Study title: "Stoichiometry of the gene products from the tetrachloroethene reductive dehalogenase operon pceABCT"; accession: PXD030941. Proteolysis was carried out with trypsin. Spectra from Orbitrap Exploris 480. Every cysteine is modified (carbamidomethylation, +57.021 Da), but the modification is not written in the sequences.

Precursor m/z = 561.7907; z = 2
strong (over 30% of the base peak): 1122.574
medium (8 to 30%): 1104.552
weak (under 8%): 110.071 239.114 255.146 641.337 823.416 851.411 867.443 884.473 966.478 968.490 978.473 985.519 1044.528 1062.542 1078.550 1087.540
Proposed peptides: {"HTSRPSNAPR": "90%"}
Modified residues: none
Mass error: -1.9 ppm
Intensity explained: 82%
Bonds covered: 4 of 9
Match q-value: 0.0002
Neutral mass: 1121.567 Da
Order taken from the database: S3-R4, P5-A8, P9-R10
Peaks accounted for: 641.337 [y6], 884.473 [y8], 985.519 [y9], 239.114 [b2], 851.411 [b8], 255.146 [y2-NH3], 867.443 [y8-NH3], 968.490 [y9-NH3], 823.416 [a8], 1122.574 [parent], 110.071 [H immonium]